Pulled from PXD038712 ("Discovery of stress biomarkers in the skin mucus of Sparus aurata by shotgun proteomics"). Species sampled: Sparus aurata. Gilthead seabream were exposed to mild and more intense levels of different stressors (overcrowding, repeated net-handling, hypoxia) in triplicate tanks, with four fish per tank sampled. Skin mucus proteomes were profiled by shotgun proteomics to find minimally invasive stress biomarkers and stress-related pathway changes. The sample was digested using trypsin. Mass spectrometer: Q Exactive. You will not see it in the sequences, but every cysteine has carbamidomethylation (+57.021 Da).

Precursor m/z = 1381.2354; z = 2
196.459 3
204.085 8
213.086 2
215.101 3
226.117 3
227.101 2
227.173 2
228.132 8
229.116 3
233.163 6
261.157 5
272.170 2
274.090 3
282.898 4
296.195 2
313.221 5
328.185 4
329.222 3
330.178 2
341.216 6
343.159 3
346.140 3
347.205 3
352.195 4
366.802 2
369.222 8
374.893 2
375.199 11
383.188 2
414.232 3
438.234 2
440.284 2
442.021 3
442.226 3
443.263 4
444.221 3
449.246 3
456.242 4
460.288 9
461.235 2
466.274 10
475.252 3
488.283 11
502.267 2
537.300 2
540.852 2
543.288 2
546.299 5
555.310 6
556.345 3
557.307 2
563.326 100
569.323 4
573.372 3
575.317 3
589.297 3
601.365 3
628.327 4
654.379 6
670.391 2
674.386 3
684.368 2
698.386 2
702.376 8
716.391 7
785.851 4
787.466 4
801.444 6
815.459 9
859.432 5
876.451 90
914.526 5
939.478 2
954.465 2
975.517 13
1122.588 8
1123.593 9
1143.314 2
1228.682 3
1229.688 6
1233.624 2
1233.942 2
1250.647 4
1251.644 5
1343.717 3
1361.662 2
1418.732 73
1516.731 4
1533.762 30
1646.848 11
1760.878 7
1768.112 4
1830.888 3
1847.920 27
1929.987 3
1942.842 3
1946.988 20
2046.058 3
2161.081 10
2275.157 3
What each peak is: 272.17 y(2) +PR | 369.22 y(3) +P | 466.27 y(4) +P | 563.33 y(5) +P | 876.45 y(8) +PSE | 975.52 y(9) +V | 1122.59 y(10) +F | 1250.65 y(11) +Q | 1418.73 y(13) +PA | 1533.76 y(14) +D | 1646.85 y(15) +I | 1760.88 y(16) +N | 1847.92 y(17) +S | 1946.99 y(18) +V | 2046.06 y(19) +V | 2161.08 y(20) +D | 261.16 b(2) +FI | 375.20 b(4) +GG | 488.28 b(5) +I | 601.37 b(6) +I | 716.39 b(7) +D | 815.46 b(8) +V | 914.53 b(9) +V | 1228.68 b(12) +SNI | 1343.72 b(13) +D | 352.20 y(3)-17 | 449.25 y(4)-17 | 546.30 y(5)-17 | 859.43 y(8)-17 | 1233.62 y(11)-17 | 1516.73 y(14)-17 | 1830.89 y(17)-17 | 698.39 b(7)-18 | 233.16 a(2) | 347.21 a(4) | 460.29 a(5) | 573.37 a(6) | 787.47 a(8) | 213.09 internal DP | 215.10 internal DV | 227.10 internal EP | 227.17 internal II | 228.13 internal NI | 229.12 internal ID | 328.19 internal IDV | 341.22 internal IGGI | 343.16 internal NID | 414.23 internal VSNI | 444.22 internal PAQF | 543.29 internal PAQFV | 1123.59 y(10) iso1 | 1251.64 y(11) iso1
Possible sequences:
  FIGGIIDVVSNIDPAQFVPSEPPPPR 0.99
PTMs: none
Precursor error: +2.7 ppm
Matched intensity: 78%
Bond coverage: 19 of 25
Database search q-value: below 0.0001
Species: Sparus aurata
Observed mass: 2760.456 Da
Order not shown by the fragments: F1-I2, P14-A15, P19-E21, P25-R26